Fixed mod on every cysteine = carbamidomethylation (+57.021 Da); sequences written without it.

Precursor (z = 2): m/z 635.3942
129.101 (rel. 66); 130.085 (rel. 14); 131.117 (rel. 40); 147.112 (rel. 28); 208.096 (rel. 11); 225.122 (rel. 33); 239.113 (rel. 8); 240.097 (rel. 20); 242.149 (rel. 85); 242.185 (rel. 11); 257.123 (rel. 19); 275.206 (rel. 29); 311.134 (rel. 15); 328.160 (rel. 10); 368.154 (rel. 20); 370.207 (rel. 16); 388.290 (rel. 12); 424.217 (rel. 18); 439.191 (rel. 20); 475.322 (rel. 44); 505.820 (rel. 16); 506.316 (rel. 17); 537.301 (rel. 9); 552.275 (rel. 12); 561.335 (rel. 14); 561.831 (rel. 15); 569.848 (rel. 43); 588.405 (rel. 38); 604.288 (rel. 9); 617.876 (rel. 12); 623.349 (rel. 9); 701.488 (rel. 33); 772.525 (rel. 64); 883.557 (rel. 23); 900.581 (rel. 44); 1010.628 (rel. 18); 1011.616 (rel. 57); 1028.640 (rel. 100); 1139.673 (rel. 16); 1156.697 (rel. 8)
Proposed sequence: IQQQALLSLKK [0.99]
PTMs: none
Mass error: -6.1 ppm
Matched intensity: 79%
Bonds covered: 10 of 10
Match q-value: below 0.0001
Neutral mass: 1268.774 Da
Residues the ladder does not order: none
Ions assigned: 129.10 is y1-H2O | 130.09 is y1-NH3 | 147.11 is y1 | 225.12 is b2-NH3 | 242.15 is b2 | 242.19 is LK internal | 257.12 is QQ internal | 275.21 is y2 | 328.16 is QQA internal | 370.21 is b3 | 388.29 is y3 | 475.32 is y4 | 505.82 is y9-H2O^2+ | 506.32 is y9-NH3^2+ | 552.28 is b5-NH3 | 569.85 is y10-H2O^2+ | 588.41 is y5 | 701.49 is y6 | 772.53 is y7 | 883.56 is y8-NH3 | 900.58 is y8 | 1010.63 is y9-H2O | 1011.62 is y9-NH3 | 1028.64 is y9 | 1139.67 is y10-NH3 | 1156.70 is y10

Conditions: Derived from Flavobacterium johnsoniae UW101. Recorded for this sample: strain: UW101; material: soluble fraction; extract: SDS-PAGE gel bands, trypsin digest. Protease for the digest: trypsin. Run on Orbitrap Fusion Lumos.